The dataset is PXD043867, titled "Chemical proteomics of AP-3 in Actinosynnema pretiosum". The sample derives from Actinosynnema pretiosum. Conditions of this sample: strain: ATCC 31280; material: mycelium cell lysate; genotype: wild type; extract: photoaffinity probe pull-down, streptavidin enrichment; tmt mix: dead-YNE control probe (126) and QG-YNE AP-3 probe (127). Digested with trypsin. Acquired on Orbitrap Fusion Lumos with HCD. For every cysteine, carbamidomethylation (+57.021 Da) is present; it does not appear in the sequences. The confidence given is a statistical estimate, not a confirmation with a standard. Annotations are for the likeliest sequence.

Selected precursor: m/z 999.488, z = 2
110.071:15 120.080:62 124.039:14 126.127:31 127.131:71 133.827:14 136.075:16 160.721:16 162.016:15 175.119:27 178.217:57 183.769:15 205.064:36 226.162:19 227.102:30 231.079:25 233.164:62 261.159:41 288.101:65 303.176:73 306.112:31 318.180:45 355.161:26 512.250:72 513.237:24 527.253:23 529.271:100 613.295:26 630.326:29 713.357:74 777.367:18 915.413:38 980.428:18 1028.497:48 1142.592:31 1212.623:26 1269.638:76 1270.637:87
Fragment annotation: 175.119 (y1); 303.176 (y2); 529.271 (y4); 630.326 (y5); 261.159 (b2); 318.180 (b3); 512.250 (y4-NH3); 613.295 (y5-NH3); 713.357 (y6-CH4SO); 915.413 (y8-CH4SO); 1028.497 (y9-CH4SO); 1212.623 (y11-CH4SO); 1269.638 (y12-CH4SO); 233.164 (a2); 288.101 (internal-GM(ox)T-H2O); 306.112 (internal-GM(ox)T); 355.161 (internal-PEQ); 120.080 (F immonium); 1270.637 (y12-CH4SO M+1)
Plausible peptides: {"FLGM(ox)TVGAILSDM(ox)TPEQR": 0.90}
Modifications: oxidation on M4 and oxidation on M13
Explained intensity: 67%
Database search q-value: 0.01
Taxon: Actinosynnema pretiosum
Observed mass: 1996.961 Da
Residues the ladder does not order: F1-L2, M4-M13, P15-E16